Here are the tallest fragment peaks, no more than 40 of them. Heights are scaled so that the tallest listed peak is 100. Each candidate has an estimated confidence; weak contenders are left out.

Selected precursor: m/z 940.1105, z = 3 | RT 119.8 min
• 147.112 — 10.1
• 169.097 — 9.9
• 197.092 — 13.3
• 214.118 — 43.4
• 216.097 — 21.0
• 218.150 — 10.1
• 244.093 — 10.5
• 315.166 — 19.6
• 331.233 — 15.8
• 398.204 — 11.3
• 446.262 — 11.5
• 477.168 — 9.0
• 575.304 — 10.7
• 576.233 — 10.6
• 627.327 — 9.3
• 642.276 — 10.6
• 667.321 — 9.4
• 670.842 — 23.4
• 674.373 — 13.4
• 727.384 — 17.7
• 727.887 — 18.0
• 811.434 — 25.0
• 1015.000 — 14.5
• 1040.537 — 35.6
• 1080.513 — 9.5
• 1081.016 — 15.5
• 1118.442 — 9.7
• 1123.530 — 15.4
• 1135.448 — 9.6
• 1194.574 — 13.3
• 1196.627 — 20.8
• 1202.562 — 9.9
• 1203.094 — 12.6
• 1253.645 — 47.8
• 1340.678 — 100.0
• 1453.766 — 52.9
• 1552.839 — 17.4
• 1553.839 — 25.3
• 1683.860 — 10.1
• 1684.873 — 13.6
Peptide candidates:
1. VNTTNEMDTEMVISGGVTQHVEDLAK | 0.99
Modifications: none
Chemical formula: C116H192N32O45S2
Error: -2.3 ppm
Intensity explained: 89%
Protein match: Hypothetical abductin-like protein (Bd0834, Q6MPL5)
Position in protein: 269-294
Observed mass: 2817.310 Da
Ions assigned:
• 147.112 — 10.1 y1
• 169.097 — 9.9 ?
• 197.092 — 13.3 b2-NH3
• 214.118 — 43.4 b2
• 216.097 — 21.0 int NT
• 218.150 — 10.1 y2
• 244.093 — 10.5 int NE
• 315.166 — 19.6 b3
• 331.233 — 15.8 y3
• 398.204 — 11.3 b4-H2O
• 446.262 — 11.5 y4
• 477.168 — 9.0 int EMDT
• 575.304 — 10.7 y5
• 576.233 — 10.6 ?
• 627.327 — 9.3 y12²⁺
• 642.276 — 10.6 b6-NH3
• 667.321 — 9.4 ?
• 670.842 — 23.4 y13²⁺
• 674.373 — 13.4 y6
• 727.384 — 17.7 y14²⁺
• 727.887 — 18.0 y14²⁺ isotope
• 811.434 — 25.0 y7
• 1015.000 — 14.5 y19²⁺
• 1040.537 — 35.6 y9
• 1080.513 — 9.5 y20²⁺
• 1081.016 — 15.5 y20²⁺ isotope
• 1118.442 — 9.7 b10-NH3
• 1123.530 — 15.4 ?
• 1135.448 — 9.6 b10
• 1194.574 — 13.3 ?
• 1196.627 — 20.8 y11
• 1202.562 — 9.9 ?
• 1203.094 — 12.6 ?
• 1253.645 — 47.8 y12
• 1340.678 — 100.0 y13
• 1453.766 — 52.9 y14
• 1552.839 — 17.4 y15
• 1553.839 — 25.3 y15 isotope
• 1683.860 — 10.1 y16
• 1684.873 — 13.6 y16 isotope

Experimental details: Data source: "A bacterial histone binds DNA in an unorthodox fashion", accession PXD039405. Sample conditions: organism: Bdellovibrio bacteriovorus; material: cells; extract: whole cell extract; method: Q Exactive, HCD, 120 min gradient. Proteins were digested with trypsin. The experiment used HCD for fragmentation.